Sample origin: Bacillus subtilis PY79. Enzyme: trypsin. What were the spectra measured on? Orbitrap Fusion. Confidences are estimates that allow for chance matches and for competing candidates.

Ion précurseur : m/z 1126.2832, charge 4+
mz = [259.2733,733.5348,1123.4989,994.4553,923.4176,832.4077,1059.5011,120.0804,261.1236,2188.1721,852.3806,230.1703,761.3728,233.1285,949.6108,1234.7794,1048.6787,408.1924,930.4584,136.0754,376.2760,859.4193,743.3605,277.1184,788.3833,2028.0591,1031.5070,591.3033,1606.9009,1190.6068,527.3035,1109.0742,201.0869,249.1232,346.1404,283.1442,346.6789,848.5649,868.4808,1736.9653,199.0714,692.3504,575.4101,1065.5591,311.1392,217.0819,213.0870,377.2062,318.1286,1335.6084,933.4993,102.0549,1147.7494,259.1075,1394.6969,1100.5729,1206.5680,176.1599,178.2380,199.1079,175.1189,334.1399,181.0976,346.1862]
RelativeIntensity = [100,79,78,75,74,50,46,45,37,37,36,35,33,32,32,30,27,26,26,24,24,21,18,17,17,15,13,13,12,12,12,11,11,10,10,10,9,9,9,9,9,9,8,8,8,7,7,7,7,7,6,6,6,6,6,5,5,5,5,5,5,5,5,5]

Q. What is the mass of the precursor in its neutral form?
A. 4501.104 Da, obtained as 4 × (m/z − 1.00728).

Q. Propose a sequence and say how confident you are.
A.
1. (+229.16)-M(+15.99)VDTC(+57.02)AAEFESETPYFYSTYEEENESVVTDK(+229.16)K(+229.16) (confidence 99%)

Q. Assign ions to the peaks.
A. y1+ at 376.2760, y2+ at 733.5348, y3+ at 848.5649, y4+ at 949.6108, y5+ at 1048.6787, y6+ at 1147.7494, y7+ at 1234.7794, y10+ at 1606.9009, y11++ at 868.4808, y13+ at 2028.0591, b1+ at 377.2062, b3+ at 591.3033, b4+ at 692.3504, b5+ at 852.3806, b6+ at 923.4176, b7+ at 994.4553, b8+ at 1123.4989, b3-CH4SO+ at 527.3035, b5-CH4SO+ at 788.3833, b6-CH4SO+ at 859.4193, b7-CH4SO+ at 930.4584, b8-CH4SO+ at 1059.5011, b9-CH4SO+ at 1206.5680, b10-CH4SO+ at 1335.6084, TP-H2O internal at 181.0976, DT-H2O internal at 199.0714, TP internal at 199.1079, AE internal at 201.0869, DT internal at 217.0819, PY-CO internal at 233.1285, EF-CO internal at 249.1232, EF-H2O internal at 259.1075, PY internal at 261.1236, EF internal at 277.1184, YF-CO internal at 283.1442, YF internal at 311.1392, SET internal at 318.1286, PYF internal at 408.1924, Imm-E at 102.0549, Imm-F at 120.0804, Imm-Y at 136.0754, whole tag at 230.1703

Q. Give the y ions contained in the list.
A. y1, y2, y3, y4, y5, y6, y7, y10, y11 and y13.